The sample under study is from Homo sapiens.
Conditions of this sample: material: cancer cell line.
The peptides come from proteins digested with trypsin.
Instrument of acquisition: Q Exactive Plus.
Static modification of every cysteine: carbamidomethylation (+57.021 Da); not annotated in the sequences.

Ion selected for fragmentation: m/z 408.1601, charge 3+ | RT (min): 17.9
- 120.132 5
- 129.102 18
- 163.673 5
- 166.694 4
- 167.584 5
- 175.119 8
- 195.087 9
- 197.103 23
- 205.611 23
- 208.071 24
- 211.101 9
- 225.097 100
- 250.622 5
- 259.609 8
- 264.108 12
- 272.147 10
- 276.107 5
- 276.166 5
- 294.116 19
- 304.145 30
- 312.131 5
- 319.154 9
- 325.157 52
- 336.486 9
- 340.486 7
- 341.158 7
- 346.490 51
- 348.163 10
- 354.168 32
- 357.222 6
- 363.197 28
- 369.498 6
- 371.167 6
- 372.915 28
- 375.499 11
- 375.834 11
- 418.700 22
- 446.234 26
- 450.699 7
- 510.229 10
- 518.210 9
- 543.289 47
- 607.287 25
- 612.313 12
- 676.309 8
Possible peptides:
  SHSHS[Phospho]PM[Oxidation]STR | more likely than not, 75%
  SHS[Phospho]HSPM[Oxidation]STR | less likely, 25%
Species: Homo sapiens
Marked peaks under the best match: 225.10 is b2, 543.29 is y5-CH4SO, 304.15 is y5++, 363.20 is y3, 446.23 is y4-CH4SO, 607.29 is y5, 197.10 is a2, 294.12 is b3-H2O, 375.83 is prec-H3PO4+++ M+1, 375.50 is prec-H3PO4+++, 272.15 is y5-CH4SO++, 510.23 is y4, 518.21 is b5-H3PO4, 259.61 is b5-H3PO4++, 676.31 is y6-H3PO4, 175.12 is y1, 450.70 is y8-H3PO4++, 276.17 is y2, 312.13 is b3